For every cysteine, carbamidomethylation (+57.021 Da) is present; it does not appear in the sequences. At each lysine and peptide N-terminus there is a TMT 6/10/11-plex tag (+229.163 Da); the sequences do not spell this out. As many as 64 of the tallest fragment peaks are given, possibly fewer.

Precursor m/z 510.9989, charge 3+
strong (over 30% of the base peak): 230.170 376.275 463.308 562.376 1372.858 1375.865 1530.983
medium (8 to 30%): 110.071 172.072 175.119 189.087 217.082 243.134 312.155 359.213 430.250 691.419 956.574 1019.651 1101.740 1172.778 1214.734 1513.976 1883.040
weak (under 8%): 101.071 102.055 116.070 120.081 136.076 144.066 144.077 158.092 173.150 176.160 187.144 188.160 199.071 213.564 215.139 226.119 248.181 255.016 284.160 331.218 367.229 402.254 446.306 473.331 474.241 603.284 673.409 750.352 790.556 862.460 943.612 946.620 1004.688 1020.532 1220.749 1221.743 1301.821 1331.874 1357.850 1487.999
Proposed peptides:
* EAPLTGKK: very likely
PTMs: only the fixed ones
Elemental formula: C61[13C]12H126N13[15N]3O18
Calculated mass: 1529.9750 Da
Precursor error: -0.1 ppm
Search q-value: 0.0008
Protein match: Protein KRI1 homolog (KRI1, Q8N9T8)
Taxon: Homo sapiens
Annotated peaks: 376.275 -> y1; 790.556 -> y3; 446.306 -> y4²⁺; 1004.688 -> y5; 1101.740 -> y6; 1172.778 -> y7; 359.213 -> b1; 430.250 -> b2; 331.218 -> a1; 402.254 -> a2; 1530.983 -> parent; 102.055 -> immonium E; 230.170 -> intact tag

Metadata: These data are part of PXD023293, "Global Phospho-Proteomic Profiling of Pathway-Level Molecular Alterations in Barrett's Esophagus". Origin (species): Homo sapiens. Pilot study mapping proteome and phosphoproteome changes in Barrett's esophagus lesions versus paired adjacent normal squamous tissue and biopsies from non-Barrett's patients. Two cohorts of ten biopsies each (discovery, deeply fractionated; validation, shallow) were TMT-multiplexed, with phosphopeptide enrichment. The sample: material: esophageal biopsy; multiplexed: Barrett's esophagus, paired adjacent normal and non-Barrett's control biopsies. The enzyme used for digestion was trypsin. Mass spectrometer used: Q Exactive HF-X. The peak lists were processed by MaxQuant, which moves fragments of known charge to their 1+ m/z.